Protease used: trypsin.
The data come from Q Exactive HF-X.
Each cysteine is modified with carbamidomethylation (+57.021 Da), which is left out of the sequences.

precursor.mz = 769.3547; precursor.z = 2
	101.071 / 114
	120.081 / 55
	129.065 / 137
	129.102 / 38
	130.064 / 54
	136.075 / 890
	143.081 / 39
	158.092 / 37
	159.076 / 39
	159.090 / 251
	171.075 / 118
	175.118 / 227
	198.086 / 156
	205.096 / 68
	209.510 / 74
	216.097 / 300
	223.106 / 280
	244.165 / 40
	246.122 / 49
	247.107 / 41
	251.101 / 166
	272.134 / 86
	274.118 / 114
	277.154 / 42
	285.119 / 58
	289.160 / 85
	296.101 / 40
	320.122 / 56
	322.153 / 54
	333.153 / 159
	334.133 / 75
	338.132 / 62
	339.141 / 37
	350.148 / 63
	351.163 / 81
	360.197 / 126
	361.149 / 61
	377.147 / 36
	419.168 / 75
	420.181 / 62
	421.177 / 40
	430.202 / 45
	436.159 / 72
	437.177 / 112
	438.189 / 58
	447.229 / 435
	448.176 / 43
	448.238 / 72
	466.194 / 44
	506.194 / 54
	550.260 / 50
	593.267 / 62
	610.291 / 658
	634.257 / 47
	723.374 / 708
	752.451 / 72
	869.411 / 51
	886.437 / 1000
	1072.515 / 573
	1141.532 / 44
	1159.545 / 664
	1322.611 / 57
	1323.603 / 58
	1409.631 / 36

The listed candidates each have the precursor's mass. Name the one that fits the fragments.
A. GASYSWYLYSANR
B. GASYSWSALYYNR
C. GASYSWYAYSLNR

A, namely GASYSWYLYSANR.

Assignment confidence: 99%
Matched peaks:
886.437 y7
136.075 immonium Y
723.374 y6
1159.545 y9
610.291 y5
1072.515 y8
447.229 y4
216.097 b3
223.106 int. SY-CO
159.090 immonium W
175.118 y1
251.101 int. SY
198.086 b3-H2O
129.065 b2
360.197 y3
274.118 int. SW
101.071 a2
437.177 int. YSW
272.134 y2-NH3
289.160 y2
419.168 int. YSW-H2O
350.148 int. WY
593.267 y5-NH3
338.132 int. SYS
361.149 b4-H2O
1323.603 y10 iso1
1322.611 y10
320.122 int. SYS-H2O
322.153 int. WY-CO
869.411 y7-NH3
550.260 int. SWYL
246.122 int. SW-CO
634.257 b6-H2O
430.202 y4-NH3
466.194 b5
1141.532 y9-H2O
448.176 b5-H2O
277.154 int. YL
159.076 int. AS
158.092 y1-NH3
1409.631 y11